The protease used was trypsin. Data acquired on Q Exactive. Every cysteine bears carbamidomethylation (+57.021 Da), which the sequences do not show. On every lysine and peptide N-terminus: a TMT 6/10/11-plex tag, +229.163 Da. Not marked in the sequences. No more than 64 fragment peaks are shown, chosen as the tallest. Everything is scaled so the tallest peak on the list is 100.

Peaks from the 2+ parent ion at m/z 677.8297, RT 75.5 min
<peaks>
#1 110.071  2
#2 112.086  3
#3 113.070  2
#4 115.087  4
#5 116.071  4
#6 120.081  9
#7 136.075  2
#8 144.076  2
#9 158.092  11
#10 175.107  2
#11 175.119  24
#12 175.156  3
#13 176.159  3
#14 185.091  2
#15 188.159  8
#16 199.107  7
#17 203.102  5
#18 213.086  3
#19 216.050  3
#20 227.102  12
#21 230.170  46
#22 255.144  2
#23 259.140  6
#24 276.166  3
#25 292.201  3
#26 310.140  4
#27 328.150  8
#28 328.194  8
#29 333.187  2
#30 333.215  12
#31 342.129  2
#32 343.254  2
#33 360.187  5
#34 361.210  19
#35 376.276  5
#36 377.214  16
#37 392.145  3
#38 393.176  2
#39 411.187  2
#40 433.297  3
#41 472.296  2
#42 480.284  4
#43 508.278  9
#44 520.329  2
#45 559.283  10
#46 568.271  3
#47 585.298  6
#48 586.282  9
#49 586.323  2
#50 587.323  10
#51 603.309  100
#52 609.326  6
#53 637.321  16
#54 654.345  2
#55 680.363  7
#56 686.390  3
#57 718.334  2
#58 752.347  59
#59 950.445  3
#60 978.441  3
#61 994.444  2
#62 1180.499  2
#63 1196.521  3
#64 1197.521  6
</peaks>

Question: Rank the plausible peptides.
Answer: MFEDPETTR
Match confidence: near certain, 99%

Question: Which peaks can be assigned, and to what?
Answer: 112.086 [imm(R-NH3)], 120.081 [imm(F)], 158.092 [y1-NH3+], 175.107 [internal TT-CO], 175.119 [y1+], 185.091 [internal DP-CO], 199.107 [internal PE-CO], 203.102 [internal TT], 213.086 [internal DP], 227.102 [internal PE], 230.170 [tag ion], 259.140 [y2-NH3+], 276.166 [y2+], 310.140 [internal PET-H2O], 328.150 [internal PET], 333.215 [a1+], 342.129 [internal EDP], 360.187 [y3-NH3+], 361.210 [b1+], 377.214 [y3+], 392.145 [internal FED], 480.284 [a2+], 508.278 [b2+], 585.298 [y5-H2O+], 586.282 [y5-NH3+], 603.309 [y5+], 609.326 [a3+], 637.321 [b3+], 718.334 [y6+], 752.347 [b4+], 950.445 [a6+], 978.441 [b6+], 994.444 [y8+]

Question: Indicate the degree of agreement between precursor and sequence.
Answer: From the calculated m/z, 677.8292, an error of +0.8 ppm follows.

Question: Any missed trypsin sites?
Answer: None.